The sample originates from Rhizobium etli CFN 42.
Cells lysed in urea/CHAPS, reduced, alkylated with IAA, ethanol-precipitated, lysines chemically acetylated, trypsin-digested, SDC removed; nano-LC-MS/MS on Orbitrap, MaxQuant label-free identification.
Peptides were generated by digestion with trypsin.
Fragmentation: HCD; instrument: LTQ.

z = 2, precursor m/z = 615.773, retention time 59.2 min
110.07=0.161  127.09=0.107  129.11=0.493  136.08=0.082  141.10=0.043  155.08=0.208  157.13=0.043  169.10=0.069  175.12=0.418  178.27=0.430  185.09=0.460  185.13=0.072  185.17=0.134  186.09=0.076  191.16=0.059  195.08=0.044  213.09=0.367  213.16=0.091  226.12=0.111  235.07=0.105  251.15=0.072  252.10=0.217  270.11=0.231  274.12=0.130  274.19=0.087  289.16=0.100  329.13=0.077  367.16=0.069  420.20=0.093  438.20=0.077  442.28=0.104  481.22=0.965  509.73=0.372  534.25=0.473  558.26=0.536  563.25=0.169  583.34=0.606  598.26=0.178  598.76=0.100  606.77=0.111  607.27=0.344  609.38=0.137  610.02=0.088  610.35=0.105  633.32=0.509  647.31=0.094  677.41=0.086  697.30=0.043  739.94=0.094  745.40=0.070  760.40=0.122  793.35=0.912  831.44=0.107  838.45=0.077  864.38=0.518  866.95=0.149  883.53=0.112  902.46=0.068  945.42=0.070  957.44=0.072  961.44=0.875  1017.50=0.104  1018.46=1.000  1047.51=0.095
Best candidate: DPGPAC[Carbamidomethyl]VNMNR
Confidence: 0.99
Mods: carbamidomethylation on C6
Formula: C48H79N17O17S2
Theoretical neutral mass: 1229.5281 Da
Explained intensity: 63%
Protein's organism: Rhizobium etli
Observed mass: 1229.531 Da
Order taken from the database: none
Assignments: 127.09: internal-PG-CO, 141.10: internal-PA-CO, 155.08: internal-PG, 169.10: internal-PA, 175.12: y1, 185.09: a2, 195.08: b2-H2O, 213.09: b2, 226.12: internal-GPA, 252.10: b3-H2O, 270.11: b3, 289.16: y2, 329.13: internal-PAC[Carbamidomethyl], 367.16: b4, 420.20: y3, 438.20: b5, 481.22: y8++, 509.73: y9++, 534.25: y4, 558.26: y10++, 606.77: parent-H2O++, 633.32: y5, 697.30: b7, 793.35: y6, 864.38: y7, 961.44: y8, 1018.46: y9